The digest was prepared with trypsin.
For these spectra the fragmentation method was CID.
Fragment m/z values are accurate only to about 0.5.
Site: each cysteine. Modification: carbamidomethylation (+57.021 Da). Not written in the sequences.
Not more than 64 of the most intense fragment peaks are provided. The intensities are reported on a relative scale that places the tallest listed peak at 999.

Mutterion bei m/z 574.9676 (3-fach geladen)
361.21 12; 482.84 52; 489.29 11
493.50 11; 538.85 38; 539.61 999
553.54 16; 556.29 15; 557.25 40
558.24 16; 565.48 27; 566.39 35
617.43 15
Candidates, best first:
- VSQHSISGPNVQSVQR, tentative
Matched peaks: b5 at 539.61